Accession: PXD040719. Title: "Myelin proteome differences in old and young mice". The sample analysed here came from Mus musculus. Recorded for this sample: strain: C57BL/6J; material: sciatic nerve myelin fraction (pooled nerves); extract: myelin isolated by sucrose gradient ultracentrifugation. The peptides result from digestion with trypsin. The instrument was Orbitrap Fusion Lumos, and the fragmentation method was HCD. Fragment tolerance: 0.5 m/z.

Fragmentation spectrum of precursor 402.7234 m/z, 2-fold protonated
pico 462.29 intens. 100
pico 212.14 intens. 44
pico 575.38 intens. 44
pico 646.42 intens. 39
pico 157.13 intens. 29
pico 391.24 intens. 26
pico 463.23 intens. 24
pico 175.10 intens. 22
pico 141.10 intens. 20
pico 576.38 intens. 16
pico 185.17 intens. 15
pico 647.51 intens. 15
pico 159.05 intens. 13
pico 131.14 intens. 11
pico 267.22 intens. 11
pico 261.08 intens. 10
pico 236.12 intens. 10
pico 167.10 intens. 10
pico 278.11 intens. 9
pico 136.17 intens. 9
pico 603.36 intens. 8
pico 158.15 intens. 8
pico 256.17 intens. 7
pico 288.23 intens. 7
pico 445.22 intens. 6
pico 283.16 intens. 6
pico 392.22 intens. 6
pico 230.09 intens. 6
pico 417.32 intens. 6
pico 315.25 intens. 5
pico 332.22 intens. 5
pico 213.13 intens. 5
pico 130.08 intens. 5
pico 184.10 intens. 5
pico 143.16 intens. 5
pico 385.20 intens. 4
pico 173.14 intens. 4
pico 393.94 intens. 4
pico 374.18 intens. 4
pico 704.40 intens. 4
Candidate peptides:
* GTAIAICR: 0.99
Mods: none
Molecular formula: C33H61N11O10S
Explained intensity: 77%
Backbone bonds with an ion: 6 of 7
Taxon: Mus musculus
Order not shown by the fragments: G1-T2
Peak assignments:
pico 462.29 intens. 100 = y4
pico 212.14 intens. 44 = b3-H2O
pico 575.38 intens. 44 = y5
pico 646.42 intens. 39 = y6
pico 157.13 intens. 29 = y1-H2O
pico 391.24 intens. 26 = y3
pico 463.23 intens. 24 = y4 isotope
pico 175.10 intens. 22 = y1
pico 141.10 intens. 20 = b2-H2O
pico 576.38 intens. 16 = y5 isotope
pico 185.17 intens. 15 = ?
pico 647.51 intens. 15 = y6 isotope
pico 159.05 intens. 13 = b2
pico 131.14 intens. 11 = a2
pico 267.22 intens. 11 = ?
pico 261.08 intens. 10 = y2-NH3
pico 236.12 intens. 10 = ?
pico 167.10 intens. 10 = ?
pico 278.11 intens. 9 = y2
pico 136.17 intens. 9 = ?
pico 603.36 intens. 8 = ?
pico 158.15 intens. 8 = ?
pico 256.17 intens. 7 = ?
pico 288.23 intens. 7 = y5++
pico 445.22 intens. 6 = y4-NH3
pico 283.16 intens. 6 = ?
pico 392.22 intens. 6 = y3 isotope
pico 230.09 intens. 6 = b3
pico 417.32 intens. 6 = ?
pico 315.25 intens. 5 = ?
pico 332.22 intens. 5 = ?
pico 213.13 intens. 5 = ?
pico 130.08 intens. 5 = ?
pico 184.10 intens. 5 = ?
pico 143.16 intens. 5 = ?
pico 385.20 intens. 4 = ?
pico 173.14 intens. 4 = ?
pico 393.94 intens. 4 = p-H2O++
pico 374.18 intens. 4 = ?
pico 704.40 intens. 4 = ?